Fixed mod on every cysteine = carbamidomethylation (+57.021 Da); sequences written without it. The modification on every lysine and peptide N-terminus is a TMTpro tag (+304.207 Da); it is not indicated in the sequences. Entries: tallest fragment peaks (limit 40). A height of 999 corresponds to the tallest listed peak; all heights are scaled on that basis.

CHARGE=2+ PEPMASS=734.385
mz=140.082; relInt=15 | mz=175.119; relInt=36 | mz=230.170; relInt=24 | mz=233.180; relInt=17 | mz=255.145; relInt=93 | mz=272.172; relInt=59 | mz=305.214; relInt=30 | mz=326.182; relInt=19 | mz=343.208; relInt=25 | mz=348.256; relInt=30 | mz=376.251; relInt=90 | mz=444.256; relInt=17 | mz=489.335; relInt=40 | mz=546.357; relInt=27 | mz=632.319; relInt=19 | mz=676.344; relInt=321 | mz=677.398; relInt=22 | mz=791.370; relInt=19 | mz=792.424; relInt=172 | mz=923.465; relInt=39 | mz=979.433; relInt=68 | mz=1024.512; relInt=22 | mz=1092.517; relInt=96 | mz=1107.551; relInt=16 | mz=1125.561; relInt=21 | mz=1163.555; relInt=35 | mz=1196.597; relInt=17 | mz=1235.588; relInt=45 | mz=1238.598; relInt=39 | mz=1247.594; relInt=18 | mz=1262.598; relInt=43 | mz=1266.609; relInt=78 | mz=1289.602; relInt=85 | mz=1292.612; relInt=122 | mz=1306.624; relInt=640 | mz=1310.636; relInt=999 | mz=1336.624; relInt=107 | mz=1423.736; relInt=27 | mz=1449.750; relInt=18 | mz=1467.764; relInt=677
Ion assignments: y1 = 175.119, y2-NH3 = 255.145, y2 = 272.172, cleaved tag = 305.214, y3-NH3 = 326.182, y3 = 343.208, a1 = 348.256, b1 = 376.251, y4 = 444.256, b2 = 489.335, b3 = 546.357, y6 = 676.344, b4 = 677.398, y7 = 791.370, b5 = 792.424, b6 = 923.465, y9 = 979.433, b7 = 1024.512, y10 = 1092.517, b8-H2O = 1107.551, b8 = 1125.561, b9 = 1196.597, precursor = 1467.764
Leading candidate: ALGMDMTTAPR
Conf.: very high, 99%
Next best: none
Calculated monoisotopic mass: 1466.7546 Da
Bond coverage: 10 of 10
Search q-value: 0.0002
Protein: Protein bassoon (Bsn, O88778)
Species: Rattus norvegicus
Residues whose order the peaks leave open: none

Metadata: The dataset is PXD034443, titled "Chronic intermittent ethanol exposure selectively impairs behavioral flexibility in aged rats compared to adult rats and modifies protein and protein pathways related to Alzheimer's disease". Sampled organism(s): Rattus norvegicus. Experimental condition: material: hippocampus; time: aged (70 weeks old at start); tmt mix: ethanol gavage and water gavage rats; fraction: 17. The protein sample was treated with trypsin for digestion. Instrument of acquisition: Q Exactive HF.